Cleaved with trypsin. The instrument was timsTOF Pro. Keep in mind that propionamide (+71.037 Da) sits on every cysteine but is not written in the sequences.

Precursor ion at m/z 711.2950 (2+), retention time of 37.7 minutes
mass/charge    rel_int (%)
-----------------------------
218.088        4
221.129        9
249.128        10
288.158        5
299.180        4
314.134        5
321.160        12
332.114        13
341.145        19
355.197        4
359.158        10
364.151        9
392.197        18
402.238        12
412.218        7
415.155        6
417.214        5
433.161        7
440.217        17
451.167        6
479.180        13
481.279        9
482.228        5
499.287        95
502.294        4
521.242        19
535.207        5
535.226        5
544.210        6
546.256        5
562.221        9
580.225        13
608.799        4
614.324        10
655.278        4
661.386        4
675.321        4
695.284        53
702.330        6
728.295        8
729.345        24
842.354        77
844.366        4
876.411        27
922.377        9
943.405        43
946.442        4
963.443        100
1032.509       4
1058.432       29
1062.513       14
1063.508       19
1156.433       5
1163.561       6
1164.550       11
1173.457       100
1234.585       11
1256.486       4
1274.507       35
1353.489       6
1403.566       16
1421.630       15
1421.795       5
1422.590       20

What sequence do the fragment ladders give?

The neutral mass calculated from the precursor m/z 711.2950 and charge 2+ is 1420.575 Da.

y ladder from the C-terminus, baseline water + proton = 19.018:
y2 321.160: +302.142 = a gap that may be C(+71.04) + K (this step gives no order)
y3 392.197: +71.037 = A
y4 521.242: +129.045 = E
y5 695.284: +174.042 = C(+71.04)
y6 842.354: +147.070 = F
y7 943.405: +101.051 = T
y8 1058.432: +115.027 = D
y9 1173.457: +115.025 = D
y10 1274.507: +101.050 = T
MH+ exceeds the last y ion by 147.08, corresponding to F

b series read N-terminus first; origin at a proton (1.007):
b 364.151: +363.144 = a gap of unknown composition
b 479.180: +115.029 = D
b 580.225: +101.045 = T

Combined: FTDDTFCEA(302.142 Da). These steps give only the mass of each gap.

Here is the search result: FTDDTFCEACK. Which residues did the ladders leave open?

302.142: C(+71.04)K, 302.141 by calculation
The peptide's calculated mass is 1420.564 Da.

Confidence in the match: 99%
Explained peaks: 321.16 (y2) | 392.20 (y3) | 521.24 (y4) | 695.28 (y5) | 842.35 (y6) | 943.41 (y7) | 1058.43 (y8) | 1173.46 (y9) | 1274.51 (y10) | 364.15 (b3) | 479.18 (b4) | 580.23 (b5) | 1156.43 (y9-NH3) | 1256.49 (y10-H2O) | 562.22 (b5-H2O) | 221.13 (a2) | 433.16 (TDDT internal) | 451.17 (FCE internal)